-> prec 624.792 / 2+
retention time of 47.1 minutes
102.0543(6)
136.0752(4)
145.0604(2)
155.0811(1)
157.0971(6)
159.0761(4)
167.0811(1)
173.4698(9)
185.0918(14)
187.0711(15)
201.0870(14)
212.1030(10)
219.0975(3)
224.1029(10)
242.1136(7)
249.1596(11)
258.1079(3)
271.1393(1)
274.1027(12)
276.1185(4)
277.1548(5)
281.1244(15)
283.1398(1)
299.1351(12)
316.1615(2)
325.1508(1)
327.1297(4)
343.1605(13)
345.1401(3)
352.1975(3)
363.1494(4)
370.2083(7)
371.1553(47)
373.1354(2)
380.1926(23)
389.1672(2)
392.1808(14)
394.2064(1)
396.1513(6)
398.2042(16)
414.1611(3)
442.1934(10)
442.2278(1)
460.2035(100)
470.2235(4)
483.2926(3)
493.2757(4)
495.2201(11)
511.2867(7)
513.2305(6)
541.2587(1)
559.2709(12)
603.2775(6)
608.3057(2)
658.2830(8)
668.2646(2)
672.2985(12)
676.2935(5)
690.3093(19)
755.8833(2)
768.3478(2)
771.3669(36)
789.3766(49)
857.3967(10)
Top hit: IYDPGGSVPSGEA [confident, 99%]
Modified residues: none
Chemical formula: C54H81N13O21
Theoretical neutral mass: 1247.5670 Da
Explained intensity: 77%
Cleavages seen: 8 of 12
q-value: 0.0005
From protein: TNFAIP3-interacting protein 1 (TNIP1, Q15025)
Location: 9-21
Protein's organism: Homo sapiens
Observed mass: 1247.569 Da
Assigned peaks: 102.0543 immonium E, 136.0752 immonium Y, 145.0604 int. GS, 155.0811 int. PG, 157.0971 int. PS-CO, 159.0761 int. GE-CO, 167.0811 int. PS-H2O, 185.0918 int. PS, 187.0711 int. GE, 201.0870 y_2-H2O, 212.1030 int. PGG, 219.0975 y_2, 224.1029 int. PSG-H2O, 242.1136 int. PSG, 249.1596 a_2, 258.1079 y_3-H2O, 274.1027 int. SGE, 276.1185 y_3, 277.1548 b_2, 299.1351 int. PGGS, 327.1297 int. DPGG, 345.1401 y_4-H2O, 363.1494 y_4, 371.1553 int. PSGE, 392.1808 b_3, 398.2042 int. PGGSV, 442.1934 y_5-H2O, 460.2035 y_5, 541.2587 y_6-H2O, 559.2709 y_6, 603.2775 b_6, 672.2985 b_7-H2O, 690.3093 b_7, 771.3669 b_8-H2O, 789.3766 b_8, 857.3967 y_10

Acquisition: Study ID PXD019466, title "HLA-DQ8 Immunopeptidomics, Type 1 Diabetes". This one is from Homo sapiens. Peptides presented by HLA-DQ8 were immunopurified from one EBV-transformed B lymphoblastoid cell line to identify linear, spliced and modified peptides. The design is a single sample split into HPLC fractions, with no comparison between conditions. Cells lysed, HLA-DQ purified with anti-DQ antibody (SPV-L3), peptides eluted with acetic acid, RP-HPLC fractionated, concatenated fractions analysed by nanoLC on Orbitrap Fusion, data-dependent acquisition. Sample details: material: B lymphoblastoid cells (EBV-transformed), HLA-DQ8 immunopurified peptides; extract: anti-HLA-DQ immunoaffinity, acid elution. No digest: the peptides were measured without adding a protease. Which instrument? Orbitrap Fusion.